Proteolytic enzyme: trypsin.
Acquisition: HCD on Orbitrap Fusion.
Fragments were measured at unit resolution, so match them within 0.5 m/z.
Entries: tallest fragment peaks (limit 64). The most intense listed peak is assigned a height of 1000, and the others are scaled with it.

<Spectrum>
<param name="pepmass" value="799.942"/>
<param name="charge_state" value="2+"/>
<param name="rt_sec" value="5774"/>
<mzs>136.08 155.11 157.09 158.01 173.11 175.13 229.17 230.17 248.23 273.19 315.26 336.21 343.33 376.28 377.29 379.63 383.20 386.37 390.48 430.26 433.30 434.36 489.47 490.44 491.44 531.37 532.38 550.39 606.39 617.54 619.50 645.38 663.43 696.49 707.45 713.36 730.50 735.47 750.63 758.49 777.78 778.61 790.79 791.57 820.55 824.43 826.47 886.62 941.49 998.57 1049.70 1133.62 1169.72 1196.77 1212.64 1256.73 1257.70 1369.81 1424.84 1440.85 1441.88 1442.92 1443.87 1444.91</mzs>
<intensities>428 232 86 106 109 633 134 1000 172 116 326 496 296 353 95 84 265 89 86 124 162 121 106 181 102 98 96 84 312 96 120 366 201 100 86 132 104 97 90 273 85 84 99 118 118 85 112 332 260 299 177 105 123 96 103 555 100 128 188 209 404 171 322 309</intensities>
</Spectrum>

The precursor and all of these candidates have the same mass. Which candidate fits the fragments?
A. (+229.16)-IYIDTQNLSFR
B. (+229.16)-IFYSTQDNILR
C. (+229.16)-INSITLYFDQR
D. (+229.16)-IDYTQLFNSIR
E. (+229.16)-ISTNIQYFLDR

Answer E: (+229.16)-ISTNIQYFLDR. Compare the matched b and y ions: 8 for A, 9 for B, 5 for C, 5 for D and 14 for E.

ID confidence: 99%
Assigned peaks: [(175.13, "y1"), (1256.73, "y10"), (136.08, "Y immonium"), (645.38, "b4"), (886.62, "b6"), (315.26, "a1"), (343.33, "b1"), (758.49, "b5"), (1424.84, "b10"), (1049.70, "b7"), (713.36, "y5"), (430.26, "b2"), (1169.72, "y9"), (273.19, "y2-NH3"), (730.50, "a5"), (1257.70, "y10 isotope"), (531.37, "b3"), (1196.77, "b8"), (617.54, "a4"), (386.37, "y3-NH3"), (157.09, "y1-H2O"), (824.43, "y6-NH3"), (550.39, "y4")]